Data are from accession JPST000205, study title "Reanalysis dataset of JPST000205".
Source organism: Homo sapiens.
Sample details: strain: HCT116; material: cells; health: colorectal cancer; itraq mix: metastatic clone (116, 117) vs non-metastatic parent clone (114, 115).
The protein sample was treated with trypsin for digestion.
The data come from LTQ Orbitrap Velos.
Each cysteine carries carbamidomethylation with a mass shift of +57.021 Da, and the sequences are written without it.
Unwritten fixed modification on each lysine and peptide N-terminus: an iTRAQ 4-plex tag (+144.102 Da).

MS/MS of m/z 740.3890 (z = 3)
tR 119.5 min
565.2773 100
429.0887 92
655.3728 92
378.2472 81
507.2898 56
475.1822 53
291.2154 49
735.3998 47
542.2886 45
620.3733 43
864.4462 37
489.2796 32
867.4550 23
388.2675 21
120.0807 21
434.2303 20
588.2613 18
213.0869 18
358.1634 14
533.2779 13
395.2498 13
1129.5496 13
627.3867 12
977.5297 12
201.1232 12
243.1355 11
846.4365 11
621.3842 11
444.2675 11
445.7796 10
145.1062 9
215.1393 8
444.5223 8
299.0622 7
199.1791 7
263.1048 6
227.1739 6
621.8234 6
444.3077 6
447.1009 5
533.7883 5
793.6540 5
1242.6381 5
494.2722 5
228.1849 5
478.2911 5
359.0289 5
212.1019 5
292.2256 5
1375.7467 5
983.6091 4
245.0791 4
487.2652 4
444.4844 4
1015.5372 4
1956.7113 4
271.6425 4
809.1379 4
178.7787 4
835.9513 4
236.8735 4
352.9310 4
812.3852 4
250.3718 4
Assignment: HLM(ox)LPDFDLLEDIESK
Confidence: confident
Share of listed intensity explained: 72% | Backbone bonds with an ion: 12 of 15 | Order not fixed by the main ion series: H1-L2, P5-D6, F7-D8
Interpreted peaks: 291.2154 y_1; 378.2472 y_2; 507.2898 y_3; 620.3733 y_4; 735.3998 y_5; 864.4462 y_6; 977.5297 y_7; 395.2498 b_2; 542.2886 b_3; 655.3728 b_4; 867.4550 b_6; 434.2303 b_6²⁺; 1129.5496 b_8; 565.2773 b_8²⁺; 1242.6381 b_9; 621.8234 b_9²⁺; 489.2796 y_3-H2O; 846.4365 y_6-H2O; 478.2911 b_3-CH4SO; 199.1791 LL-CO internal; 213.0869 PD internal; 215.1393 LE-CO internal; 227.1739 LL internal; 243.1355 LE internal; 245.0791 ED internal; 263.1048 DF internal; 358.1634 LED internal; 475.1822 PDFD internal; 120.0807 immonium F